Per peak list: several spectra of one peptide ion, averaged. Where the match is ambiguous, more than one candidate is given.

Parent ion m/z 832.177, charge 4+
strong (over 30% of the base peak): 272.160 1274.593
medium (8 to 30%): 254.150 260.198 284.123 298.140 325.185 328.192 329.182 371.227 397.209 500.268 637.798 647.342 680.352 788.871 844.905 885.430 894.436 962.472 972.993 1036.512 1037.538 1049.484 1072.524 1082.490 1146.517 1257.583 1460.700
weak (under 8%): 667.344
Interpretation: SALVENGIATVQAGAGVVLDSVPQSEADETRNK - probable, 90%
PTMs: none | Formula: C139H233N41O53 | Calculated monoisotopic mass: 3324.6797 Da | Explained intensity: 68% | Source protein: Anthranilate synthase component 1 (trpE, P00895) | Position in protein: 470-502 | Protein's organism: Escherichia coli
Assigned peaks: y5 (647.34) | y9 (1049.48) | y11 (1274.59) | y11^2 (637.80) | y13 (1460.70) | y15^2 (844.91) | y16^2 (894.44) | y20^2 (1036.51) | b3 (272.16) | b4 (371.23) | b5 (500.27) | y11-17 (1257.58) | y16-18^2 (885.43) | b3-18 (254.15) | internal VPQ (325.19) | internal TVQ (329.18)

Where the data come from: Sample source (organism): Escherichia coli. Peptide fragmentation: HCD.